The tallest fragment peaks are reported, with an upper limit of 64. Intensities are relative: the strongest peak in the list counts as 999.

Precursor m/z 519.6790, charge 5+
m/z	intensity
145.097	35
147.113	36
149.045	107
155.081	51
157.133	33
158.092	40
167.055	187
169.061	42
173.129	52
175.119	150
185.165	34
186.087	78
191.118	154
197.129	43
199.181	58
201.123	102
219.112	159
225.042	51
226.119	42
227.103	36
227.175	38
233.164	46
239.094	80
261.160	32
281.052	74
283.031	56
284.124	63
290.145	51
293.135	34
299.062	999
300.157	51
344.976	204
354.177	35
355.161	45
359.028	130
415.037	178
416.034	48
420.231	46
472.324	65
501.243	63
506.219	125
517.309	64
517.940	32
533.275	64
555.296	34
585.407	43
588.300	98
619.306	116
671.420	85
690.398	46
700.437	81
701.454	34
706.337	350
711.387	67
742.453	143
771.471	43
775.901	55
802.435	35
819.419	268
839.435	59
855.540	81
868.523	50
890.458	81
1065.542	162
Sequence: QATAFLLDALKDNKPEQGHLQTR
Match probability: 90%
Mods: none
Formula: C113H184N34O36
Precursor mass error: -1.0 ppm
Intensity explained: 16%
Cleavages seen: 7 of 22
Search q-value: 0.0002
Source protein: Clathrin heavy chain (MMYC01_202947, A0A175WAT4)
Protein positions: 565-587
Order not fixed by the main ion series: Q1-A9, K11-K14, P15-E16, G18-H19, L20-T22
Fragment annotation: 158.092 -> y1-NH3, 175.119 -> y1, 284.124 -> b3-NH3, 354.177 -> b4-H2O, 355.161 -> b4-NH3, 420.231 -> y7++, 501.243 -> b5-H2O, 517.309 -> y4, 533.275 -> y9++, 555.296 -> y14+++, 711.387 -> y6, 775.901 -> y13++, 839.435 -> y7, 1065.542 -> y9

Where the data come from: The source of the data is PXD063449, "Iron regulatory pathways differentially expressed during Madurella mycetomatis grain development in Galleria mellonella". The sample analysed here came from Madurella mycetomatis. Conditions of this sample: strain: MM55; material: mycelia; treatment: iron limitation; time: 7 days; medium: iron-deplete yeast nitrogen base with glucose and glutamine, pH 6.5; extract: SDS lysate, FASP tryptic digest. Digestion: trypsin. Fragmentation by HCD; spectra measured on Q Exactive.